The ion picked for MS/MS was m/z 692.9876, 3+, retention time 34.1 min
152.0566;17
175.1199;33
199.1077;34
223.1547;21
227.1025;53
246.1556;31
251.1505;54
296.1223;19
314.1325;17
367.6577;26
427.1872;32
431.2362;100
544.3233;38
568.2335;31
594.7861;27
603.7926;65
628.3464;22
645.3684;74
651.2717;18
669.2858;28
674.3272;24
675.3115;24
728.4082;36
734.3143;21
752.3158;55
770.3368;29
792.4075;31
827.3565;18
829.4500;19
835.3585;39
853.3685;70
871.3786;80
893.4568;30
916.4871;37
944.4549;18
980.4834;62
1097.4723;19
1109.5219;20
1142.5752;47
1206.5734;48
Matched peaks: 175.1199 -> y1 +R, 246.1556 -> y2 +A, 431.2362 -> y4 +GQ, 544.3233 -> y5 +I, 645.3684 -> y6 +T, 792.4075 -> y7 +M(ox), 893.4568 -> y8 +T, 980.4834 -> y9 +S, 1109.5219 -> y10 +E, 1206.5734 -> y11 +P, 603.7926 -> y11++, 251.1505 -> b2 +HL, 568.2335 -> b5 +SN(deam)D, 669.2858 -> b6 +T, 770.3368 -> b7 +T, 871.3786 -> b8 +T, 1097.4723 -> b10 +PE, 628.3464 -> y6-NH3, 728.4082 -> y7-CH4SO, 829.4500 -> y8-CH4SO, 916.4871 -> y9-CH4SO, 1142.5752 -> y11-CH4SO, 594.7861 -> y11-H2O++, 651.2717 -> b6-H2O, 752.3158 -> b7-H2O, 853.3685 -> b8-H2O, 427.1872 -> b8-H2O++, 223.1547 -> a2, 199.1077 -> int(TP), 227.1025 -> int(PE), 296.1223 -> int(PES-H2O), 314.1325 -> int(PES)
Best match: HLSN(deam)DTTTPESTM(ox)TIGQAR - 95%
Calculated monoisotopic mass: 2075.9430 Da; Mass error: -1.0 ppm; Matched intensity: 87%; Bond coverage: 14 of 18; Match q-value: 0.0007

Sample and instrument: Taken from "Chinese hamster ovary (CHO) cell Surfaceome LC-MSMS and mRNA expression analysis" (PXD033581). The sample is from Cricetulus griseus. Conditions of this sample: strain: CHO cells; material: cells; extract: cell surface capture N-glycopeptides (biotin hydrazide, streptavidin, PNGaseF release). Protease for the digest: trypsin. For these measurements the instrument was Q Exactive HF-X.